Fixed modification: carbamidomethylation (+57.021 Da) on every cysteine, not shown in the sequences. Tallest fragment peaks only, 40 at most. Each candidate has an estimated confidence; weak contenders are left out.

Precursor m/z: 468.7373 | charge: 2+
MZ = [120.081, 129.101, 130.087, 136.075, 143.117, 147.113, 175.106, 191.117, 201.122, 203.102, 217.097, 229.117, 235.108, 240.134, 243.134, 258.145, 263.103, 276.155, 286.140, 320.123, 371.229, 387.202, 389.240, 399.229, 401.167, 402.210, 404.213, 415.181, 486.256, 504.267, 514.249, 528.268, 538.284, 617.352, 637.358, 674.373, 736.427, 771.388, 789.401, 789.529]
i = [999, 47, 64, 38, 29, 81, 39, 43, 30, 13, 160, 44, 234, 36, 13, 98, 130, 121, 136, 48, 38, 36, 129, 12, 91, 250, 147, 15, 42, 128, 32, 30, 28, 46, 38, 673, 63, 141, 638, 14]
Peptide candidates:
1. FDGLDLEK 99%
PTMs: none
Elemental formula: C42H65N9O15
Precursor error: +0.0 ppm
Protein: CCAAT/enhancer-binding protein gamma (LOC113494259, A0A7E5VJE1)
Position in protein: 102-109
Taxon: Trichoplusia ni
Precursor neutral mass: 935.460 Da
Order taken from the database: none
Peak annotations:
120.081	imm F
674.373	y6
789.401	y7
235.108	a2
771.388	y7-H2O
286.140	internal DGL
263.103	b2
389.240	y3
504.267	y4
276.155	y2
258.145	y2-H2O
401.167	internal DGLD
147.113	y1
130.087	y1-NH3
320.123	b3
129.101	y1-H2O
617.352	y5
229.117	internal LD
486.256	y4-H2O
371.229	y3-H2O
201.122	internal LD-CO
243.134	internal LE

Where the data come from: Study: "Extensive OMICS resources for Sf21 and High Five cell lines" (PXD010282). Organisms in this study: Spodoptera frugiperda and Trichoplusia ni. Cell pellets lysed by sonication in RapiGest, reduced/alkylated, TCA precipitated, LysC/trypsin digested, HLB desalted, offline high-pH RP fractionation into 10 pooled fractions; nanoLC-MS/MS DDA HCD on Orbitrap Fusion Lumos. Experimental condition: strain: High Five; material: cells; extract: tryptic peptides, high pH reversed-phase prefractionated; method: MaxQuant Andromeda peak list, HCD FTMS. Protease used: trypsin. The peak lists were processed by MaxQuant, which moves fragments of known charge to their 1+ m/z.